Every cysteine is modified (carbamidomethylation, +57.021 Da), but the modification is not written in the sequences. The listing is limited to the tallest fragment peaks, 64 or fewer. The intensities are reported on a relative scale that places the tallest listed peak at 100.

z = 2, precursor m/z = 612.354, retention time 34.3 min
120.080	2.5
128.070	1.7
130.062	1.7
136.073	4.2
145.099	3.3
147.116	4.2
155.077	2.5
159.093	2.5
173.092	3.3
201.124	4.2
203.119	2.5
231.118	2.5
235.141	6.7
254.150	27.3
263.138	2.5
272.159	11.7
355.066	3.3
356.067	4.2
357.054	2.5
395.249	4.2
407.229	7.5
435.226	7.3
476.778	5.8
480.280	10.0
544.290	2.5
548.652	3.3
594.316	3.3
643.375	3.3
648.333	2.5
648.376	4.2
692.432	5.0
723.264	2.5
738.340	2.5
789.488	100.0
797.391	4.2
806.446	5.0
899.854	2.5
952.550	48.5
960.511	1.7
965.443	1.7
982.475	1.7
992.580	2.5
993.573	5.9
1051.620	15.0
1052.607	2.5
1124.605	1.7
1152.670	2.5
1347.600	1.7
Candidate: ATVYPLVYAVK
Chance of being right: 99%
Bond coverage: 6 of 10; Organism: Actinidia chinensis; Order not fixed by the main ion series: L6-V7, Y8-K11
Explained peaks: 480.280 y4, 692.432 y6, 789.488 y7, 395.249 y7++, 952.550 y8, 476.778 y8++, 1051.620 y9, 1152.670 y10, 173.092 b2, 272.159 b3, 435.226 b4, 254.150 b3-H2O, 960.511 b9-H2O, 145.099 a2, 407.229 a4, 201.124 internal TV, 263.138 internal VY, 136.073 imm. Y

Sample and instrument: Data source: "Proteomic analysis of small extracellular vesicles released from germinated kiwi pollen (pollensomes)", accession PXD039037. This sample is of Actinidia chinensis origin. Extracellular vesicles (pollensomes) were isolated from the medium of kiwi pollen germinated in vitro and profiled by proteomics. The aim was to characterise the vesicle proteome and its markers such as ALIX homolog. Sample conditions: material: extracellular vesicles from pollen; treatment: germinated pollen; medium: germination medium (10% sucrose, boric acid, calcium nitrate). Enzymatic digestion was performed using trypsin. Acquired on TripleTOF 6600.